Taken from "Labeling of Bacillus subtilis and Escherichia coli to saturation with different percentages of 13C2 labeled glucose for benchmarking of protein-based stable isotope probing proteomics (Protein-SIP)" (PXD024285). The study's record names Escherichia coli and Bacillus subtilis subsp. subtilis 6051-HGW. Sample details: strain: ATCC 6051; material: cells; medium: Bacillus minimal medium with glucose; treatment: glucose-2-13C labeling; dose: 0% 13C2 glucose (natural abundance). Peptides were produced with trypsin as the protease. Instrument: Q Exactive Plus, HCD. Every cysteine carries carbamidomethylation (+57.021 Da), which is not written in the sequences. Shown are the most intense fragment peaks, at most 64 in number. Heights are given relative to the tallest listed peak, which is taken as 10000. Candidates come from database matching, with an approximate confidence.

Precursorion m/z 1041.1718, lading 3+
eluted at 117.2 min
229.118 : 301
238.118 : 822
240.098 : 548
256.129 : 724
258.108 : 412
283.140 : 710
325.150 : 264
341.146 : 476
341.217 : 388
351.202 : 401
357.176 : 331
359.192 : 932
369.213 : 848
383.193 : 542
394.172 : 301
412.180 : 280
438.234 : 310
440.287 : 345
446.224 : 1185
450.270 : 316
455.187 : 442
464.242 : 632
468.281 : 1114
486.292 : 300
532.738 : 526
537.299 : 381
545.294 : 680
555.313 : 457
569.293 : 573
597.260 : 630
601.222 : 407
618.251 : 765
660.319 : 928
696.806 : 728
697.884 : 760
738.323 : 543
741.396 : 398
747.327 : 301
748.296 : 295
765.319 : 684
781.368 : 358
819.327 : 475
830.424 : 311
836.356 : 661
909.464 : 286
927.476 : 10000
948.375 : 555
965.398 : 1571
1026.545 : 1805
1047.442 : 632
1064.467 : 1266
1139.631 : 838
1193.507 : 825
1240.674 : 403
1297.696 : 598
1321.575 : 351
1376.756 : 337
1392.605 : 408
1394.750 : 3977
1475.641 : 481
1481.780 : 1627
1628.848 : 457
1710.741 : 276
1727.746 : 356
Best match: NPENYFAEVEQATFSPGTLVPGIDVSPDK
Match probability: 99%
Share of listed intensity explained: 85%
Cleavages seen: 23 of 28
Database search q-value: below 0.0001
From protein: Vegetative catalase (katA, P26901)
Residues: 300-328
Organism: Bacillus subtilis
Measured neutral mass: 3120.494 Da
Peak assignments:
359.192,y_3 +PDK
446.224,y_4 +S
545.294,y_5 +V
660.319,y_6 +D
830.424,y_8 +GI
927.476,y_9 +P
464.242,y_9^2
1026.545,y_10 +V
1139.631,y_11 +L
1240.674,y_12 +T
1297.696,y_13 +G
1394.750,y_14 +P
697.884,y_14^2
1481.780,y_15 +S
741.396,y_15^2
1628.848,y_16 +F
341.146,b_3 +NPE
455.187,b_4 +N
618.251,b_5 +Y
765.319,b_6 +F
836.356,b_7 +A
965.398,b_8 +E
1064.467,b_9 +V
1193.507,b_10 +E
1321.575,b_11 +Q
1392.605,b_12 +A
1727.746,b_15 +TFS
909.464,y_9-H2O
601.222,b_5-NH3
748.296,b_6-NH3
819.327,b_7-NH3
948.375,b_8-NH3
1047.442,b_9-NH3
1475.641,b_13-H2O
1710.741,b_15-NH3
229.118,internal EV
238.118,internal PGT-H2O
240.098,internal EQ-H2O
256.129,internal PGT
258.108,internal EQ
357.176,internal VEQ
369.213,internal PGTL
383.193,internal PGID
468.281,internal PGTLV
569.293,internal PGIDVS